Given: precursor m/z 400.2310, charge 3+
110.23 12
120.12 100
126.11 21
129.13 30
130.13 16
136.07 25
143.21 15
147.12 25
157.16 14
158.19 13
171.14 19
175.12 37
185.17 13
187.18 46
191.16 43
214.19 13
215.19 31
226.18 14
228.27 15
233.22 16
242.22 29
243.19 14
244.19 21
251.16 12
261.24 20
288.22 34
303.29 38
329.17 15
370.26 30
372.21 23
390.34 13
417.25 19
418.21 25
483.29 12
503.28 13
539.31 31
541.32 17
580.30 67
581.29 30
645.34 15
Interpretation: LQQIAAALENK, probability 99%
Modifications: none
Molecular formula: C52H91N15O17
Error: -0.5 ppm
Bond coverage: 8 of 10
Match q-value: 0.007
Order taken from the database: L1-Q2
Ion assignments: y1-H2O = 129.13; y1 = 147.12; a2 = 214.19; b2 = 242.22; y2-NH3 = 244.19; y2 = 261.24; b3 = 370.26; y3-H2O = 372.21; y3 = 390.34; b4 = 483.29; y4 = 503.28; y6 = 645.34

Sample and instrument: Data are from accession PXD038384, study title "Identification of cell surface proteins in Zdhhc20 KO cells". Sample from Mus musculus. Experimental condition: material: pancreatic cancer cells; genotype: wild type (parental); extract: cell surface biotinylation enrichment. The proteins were cleaved with trypsin. The spectra come from Orbitrap Fusion Lumos, and fragmentation was by HCD. Low-resolution MS/MS; allow 0.5 m/z on fragment masses.